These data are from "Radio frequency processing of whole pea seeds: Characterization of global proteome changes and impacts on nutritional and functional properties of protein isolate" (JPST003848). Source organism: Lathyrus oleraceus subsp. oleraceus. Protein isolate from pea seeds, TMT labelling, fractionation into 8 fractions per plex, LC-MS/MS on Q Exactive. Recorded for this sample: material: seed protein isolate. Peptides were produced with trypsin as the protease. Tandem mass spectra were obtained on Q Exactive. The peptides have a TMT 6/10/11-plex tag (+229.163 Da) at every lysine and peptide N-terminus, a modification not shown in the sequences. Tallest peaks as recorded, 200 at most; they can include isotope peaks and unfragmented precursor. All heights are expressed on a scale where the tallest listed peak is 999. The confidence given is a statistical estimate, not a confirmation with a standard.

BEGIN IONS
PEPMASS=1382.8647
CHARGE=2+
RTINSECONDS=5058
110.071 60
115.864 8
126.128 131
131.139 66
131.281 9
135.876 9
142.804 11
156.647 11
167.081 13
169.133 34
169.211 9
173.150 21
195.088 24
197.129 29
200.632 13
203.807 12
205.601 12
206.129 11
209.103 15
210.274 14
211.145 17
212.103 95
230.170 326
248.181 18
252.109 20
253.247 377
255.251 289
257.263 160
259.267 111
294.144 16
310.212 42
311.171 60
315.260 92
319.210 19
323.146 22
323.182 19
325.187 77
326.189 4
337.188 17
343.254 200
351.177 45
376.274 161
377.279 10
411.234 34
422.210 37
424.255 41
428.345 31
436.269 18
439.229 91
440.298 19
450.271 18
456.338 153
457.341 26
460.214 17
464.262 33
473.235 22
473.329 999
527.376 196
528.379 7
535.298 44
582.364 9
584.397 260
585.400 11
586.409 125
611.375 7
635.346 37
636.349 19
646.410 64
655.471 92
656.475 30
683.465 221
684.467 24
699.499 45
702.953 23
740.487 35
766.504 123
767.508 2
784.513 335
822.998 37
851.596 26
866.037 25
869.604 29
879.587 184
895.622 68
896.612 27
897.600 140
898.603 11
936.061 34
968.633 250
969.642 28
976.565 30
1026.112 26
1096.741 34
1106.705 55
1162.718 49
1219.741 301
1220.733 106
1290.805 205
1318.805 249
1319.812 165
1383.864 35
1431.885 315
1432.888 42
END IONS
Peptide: LLAGVTIAHGGVLPNINPVLLPK 99%
Mods: only the fixed ones; Calculated monoisotopic mass: 2763.7144 Da; Intensity explained: 77%; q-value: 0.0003; Precursor neutral mass: 2763.715 Da; Residues whose order the peaks leave open: H9-G10, P14-N17, P18-V19
Fragment matches:
ion	m/z
y2	473.329
b6	784.513
intact tag	230.170
b13	1431.885
b11	1219.741
b4	584.397
b8	968.633
b12	1318.805
b5	683.465
a12	1290.805
b1	343.254
b3	527.376
b7-18	879.587
b12 iso1	1319.812
y1	376.274
b2	456.338
b7	897.600
tag reporter	126.128
y3	586.409
b6-18	766.504
b11 iso1	1220.733
int PN	212.103
a1	315.260
a5	655.471
int PNIN	439.229
int LPN	325.187
y6	895.622
tag reporter	131.139
Imm-H	110.071
int NPV	311.171
b10	1162.718
y4	699.499
int HGGV	351.177
int VLP	310.212
b13 iso1	1432.888
int VLPN	424.255
int PV-28	169.133
a2	428.345
a5 iso1	656.475
a7	869.604
int PV	197.129
b8 iso1	969.642
b2 iso1	457.341
int HG	195.088
b5 iso1	684.467
int AHGG	323.146
int HGG	252.109
int LP	211.145
int AH	209.103
b7 iso1	898.603
b4 iso1	585.400
y1 iso1	377.279
b3 iso1	528.379
int LPN iso1	326.189
b6-18 iso1	767.508